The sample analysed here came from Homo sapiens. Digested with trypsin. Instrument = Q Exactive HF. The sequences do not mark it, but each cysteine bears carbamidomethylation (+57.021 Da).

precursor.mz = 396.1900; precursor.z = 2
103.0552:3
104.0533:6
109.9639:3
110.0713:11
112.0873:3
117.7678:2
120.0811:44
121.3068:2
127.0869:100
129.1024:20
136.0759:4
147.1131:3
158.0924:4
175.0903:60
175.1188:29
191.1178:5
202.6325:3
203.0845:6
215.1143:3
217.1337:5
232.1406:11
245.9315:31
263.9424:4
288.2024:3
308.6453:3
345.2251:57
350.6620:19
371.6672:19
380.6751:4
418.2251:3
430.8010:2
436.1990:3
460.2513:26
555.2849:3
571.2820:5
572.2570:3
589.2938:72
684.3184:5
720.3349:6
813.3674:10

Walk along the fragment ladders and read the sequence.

The neutral mass is 790.365 Da for the 2+ precursor at m/z 396.1900.

The y ions, taken from the C-terminus, build up from water plus a proton (19.018):
y1 175.1188: +156.1010 = R
y2 232.1406: +57.0218 = G
y3 345.2251: +113.0845 = L/I
y4 460.2513: +115.0262 = D
y5 589.2938: +129.0425 = E
y6 720.3349: +131.0411 = M
Difference between MH+ and the last y ion: 71.04 = A

Match: AMEDLGR, calculated mass 790.364 Da. The masses do not tell L from I, so that choice is not read from the ladders.

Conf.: 0.99
Peak annotations: 104.05 = immonium M, 112.09 = immonium R-NH3, 158.09 = y1-NH3, 175.09 = a2, 175.12 = y1, 203.08 = b2, 215.11 = y2-NH3, 232.14 = y2, 345.23 = y3, 460.25 = y4, 571.28 = y5-H2O, 589.29 = y5, 720.33 = y6